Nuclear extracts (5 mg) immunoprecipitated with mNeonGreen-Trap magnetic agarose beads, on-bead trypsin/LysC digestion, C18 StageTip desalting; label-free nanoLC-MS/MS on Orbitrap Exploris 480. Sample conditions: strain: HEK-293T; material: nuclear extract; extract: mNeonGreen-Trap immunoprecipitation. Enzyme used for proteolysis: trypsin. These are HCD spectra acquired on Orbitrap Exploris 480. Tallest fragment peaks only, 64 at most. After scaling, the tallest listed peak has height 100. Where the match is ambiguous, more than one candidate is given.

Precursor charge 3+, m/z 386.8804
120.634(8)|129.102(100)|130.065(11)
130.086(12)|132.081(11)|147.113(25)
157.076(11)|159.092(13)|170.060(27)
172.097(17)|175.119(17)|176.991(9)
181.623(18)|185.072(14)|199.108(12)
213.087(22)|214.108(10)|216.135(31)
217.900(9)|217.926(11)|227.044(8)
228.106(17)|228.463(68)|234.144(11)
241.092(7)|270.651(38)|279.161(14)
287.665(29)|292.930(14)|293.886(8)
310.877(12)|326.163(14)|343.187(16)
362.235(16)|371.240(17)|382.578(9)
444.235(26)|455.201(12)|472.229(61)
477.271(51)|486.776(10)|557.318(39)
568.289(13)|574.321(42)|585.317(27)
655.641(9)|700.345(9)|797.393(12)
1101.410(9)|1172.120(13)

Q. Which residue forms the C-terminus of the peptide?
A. Lysine, written K.

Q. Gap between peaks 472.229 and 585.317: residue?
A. Observed difference: 113.088. Matching residue: leucine or isoleucine (L/I). Residue mass: 113.084.

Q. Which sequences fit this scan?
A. WRELPDSKK
How sure: 99%
Lower-ranked matches: none

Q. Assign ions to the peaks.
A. 129.102 y1-H2O | 130.086 y1-NH3 | 147.113 y1 | 159.092 immonium W | 172.097 b2++ | 181.623 y3++ | 213.087 internal PD | 216.135 internal SK | 228.106 b3-NH3++ | 287.665 y5++ | 326.163 b2-NH3 | 343.187 b2 | 362.235 y3 | 444.235 a3 | 455.201 b3-NH3 | 472.229 b3 | 477.271 y4 | 486.776 y8++ | 557.318 a4 | 568.289 b4-NH3 | 574.321 y5 | 585.317 b4 | 797.393 b6